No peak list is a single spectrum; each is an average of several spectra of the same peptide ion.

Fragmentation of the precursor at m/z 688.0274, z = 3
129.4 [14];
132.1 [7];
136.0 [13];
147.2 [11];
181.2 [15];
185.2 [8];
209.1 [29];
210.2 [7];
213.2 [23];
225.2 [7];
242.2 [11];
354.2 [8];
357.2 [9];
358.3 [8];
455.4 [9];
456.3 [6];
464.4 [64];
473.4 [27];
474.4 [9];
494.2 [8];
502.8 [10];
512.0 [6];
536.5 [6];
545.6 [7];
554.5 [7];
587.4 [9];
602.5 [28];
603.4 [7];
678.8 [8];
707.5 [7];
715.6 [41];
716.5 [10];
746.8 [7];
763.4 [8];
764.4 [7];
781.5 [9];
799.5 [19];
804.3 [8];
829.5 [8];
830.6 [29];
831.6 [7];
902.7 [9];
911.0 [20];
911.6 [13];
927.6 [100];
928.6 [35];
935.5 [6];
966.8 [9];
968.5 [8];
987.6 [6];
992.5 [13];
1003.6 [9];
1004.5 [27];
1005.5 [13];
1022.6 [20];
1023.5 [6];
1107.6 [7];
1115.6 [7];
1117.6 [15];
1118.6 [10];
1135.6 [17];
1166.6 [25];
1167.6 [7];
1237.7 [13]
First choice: LQDVNHGNGSLPDIEGIRK
Confidence: 0.99
Formula: C87H144N28O30
Bond coverage: 12 of 18
Order not shown by the fragments: L1-Q2, N5-H6, G7-G9, G16-R18
Fragment assignments: 147.2 -> y1, 225.2 -> b2-NH3, 242.2 -> b2, 354.2 -> b6(2+), 357.2 -> b3, 455.4 -> y4-H2O, 464.4 -> y8(2+), 473.4 -> y4, 474.4 -> y4 iso1, 536.5 -> y15(3+), 602.5 -> y5, 603.4 -> y5 iso1, 678.8 -> y13(2+), 707.5 -> b6, 715.6 -> y6, 716.5 -> y6 iso1, 804.3 -> y15(2+), 830.6 -> y7, 831.6 -> y7 iso1, 911.0 -> y17(2+), 927.6 -> y8, 928.6 -> y8 iso1, 935.5 -> b9, 1004.5 -> b10-H2O, 1005.5 -> b10-H2O iso1, 1022.6 -> b10, 1023.5 -> b10 iso1, 1117.6 -> b11-H2O, 1118.6 -> b11-H2O iso1, 1135.6 -> b11

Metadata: The sample was obtained from Zea mays. MS2 fragmentation method: HCD. Fragments were measured at unit resolution, so match them within 0.5 m/z.